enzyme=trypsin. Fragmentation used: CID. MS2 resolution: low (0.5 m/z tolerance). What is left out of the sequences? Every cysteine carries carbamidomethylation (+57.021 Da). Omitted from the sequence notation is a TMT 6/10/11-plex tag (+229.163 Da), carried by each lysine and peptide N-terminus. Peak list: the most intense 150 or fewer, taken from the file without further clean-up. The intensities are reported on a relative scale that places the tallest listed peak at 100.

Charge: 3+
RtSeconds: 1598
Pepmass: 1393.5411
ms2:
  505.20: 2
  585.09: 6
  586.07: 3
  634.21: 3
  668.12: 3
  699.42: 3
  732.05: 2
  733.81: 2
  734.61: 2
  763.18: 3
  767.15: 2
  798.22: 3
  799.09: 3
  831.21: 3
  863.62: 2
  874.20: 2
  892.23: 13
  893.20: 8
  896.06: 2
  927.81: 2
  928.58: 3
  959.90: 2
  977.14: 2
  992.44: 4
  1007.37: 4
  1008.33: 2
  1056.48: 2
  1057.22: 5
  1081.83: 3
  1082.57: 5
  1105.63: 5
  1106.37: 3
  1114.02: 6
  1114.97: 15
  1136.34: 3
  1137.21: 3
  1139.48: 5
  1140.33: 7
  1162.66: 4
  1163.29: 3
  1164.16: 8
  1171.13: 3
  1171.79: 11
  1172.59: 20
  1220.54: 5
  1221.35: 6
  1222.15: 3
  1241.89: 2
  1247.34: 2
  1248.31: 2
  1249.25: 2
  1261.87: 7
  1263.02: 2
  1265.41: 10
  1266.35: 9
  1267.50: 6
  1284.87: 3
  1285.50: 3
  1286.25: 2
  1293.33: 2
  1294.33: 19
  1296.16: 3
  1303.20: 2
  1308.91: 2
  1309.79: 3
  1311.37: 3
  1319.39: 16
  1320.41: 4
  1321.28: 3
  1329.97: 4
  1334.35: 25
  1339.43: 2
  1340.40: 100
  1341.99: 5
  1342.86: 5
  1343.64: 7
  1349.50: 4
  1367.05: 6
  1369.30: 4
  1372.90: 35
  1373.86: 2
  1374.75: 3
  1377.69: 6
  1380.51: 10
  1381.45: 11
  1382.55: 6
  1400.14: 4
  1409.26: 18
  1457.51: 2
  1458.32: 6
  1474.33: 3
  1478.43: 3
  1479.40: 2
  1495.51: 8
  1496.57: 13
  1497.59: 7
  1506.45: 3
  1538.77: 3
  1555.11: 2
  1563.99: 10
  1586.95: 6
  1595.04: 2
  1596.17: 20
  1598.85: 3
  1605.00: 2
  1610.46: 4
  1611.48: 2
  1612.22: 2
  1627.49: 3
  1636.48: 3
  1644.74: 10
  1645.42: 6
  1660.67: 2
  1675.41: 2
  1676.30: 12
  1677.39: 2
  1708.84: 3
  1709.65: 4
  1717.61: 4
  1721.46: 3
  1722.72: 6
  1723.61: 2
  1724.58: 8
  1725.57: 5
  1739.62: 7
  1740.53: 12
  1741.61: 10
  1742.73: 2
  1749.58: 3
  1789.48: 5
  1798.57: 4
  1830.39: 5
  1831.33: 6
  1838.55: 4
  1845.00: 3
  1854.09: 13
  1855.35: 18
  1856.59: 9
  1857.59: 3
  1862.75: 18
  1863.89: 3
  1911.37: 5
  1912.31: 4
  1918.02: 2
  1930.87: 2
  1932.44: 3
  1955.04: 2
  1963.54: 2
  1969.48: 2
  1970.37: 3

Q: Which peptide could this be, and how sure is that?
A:
#1 EPEM[Oxidation]PGPREES[Phospho]EEEEEDDEDDDEEDEEEEK - 98%

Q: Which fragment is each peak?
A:
* 505.20 = y2
* 634.21 = y3
* 892.23 = y5
* 1007.37 = y6
* 1136.34 = y7
* 1265.41 = y8
* 1380.51 = y9
* 1495.51 = y10
* 1610.46 = y11
* 1739.62 = y12
* 585.09 = b3
* 1139.48 = b8
* 733.81 = b11-H3PO4²⁺
* 1056.48 = b16-H3PO4²⁺
* 1114.02 = b17-H3PO4²⁺
* 1171.79 = b18-H3PO4²⁺
* 1595.04 = b25-H3PO4²⁺
* 586.07 = b3 M+1
* 893.20 = y5 M+1
* 1008.33 = y6 M+1
* 1266.35 = y8 M+1
* 1611.48 = y11 M+1

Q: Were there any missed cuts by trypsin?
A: 1: after R8.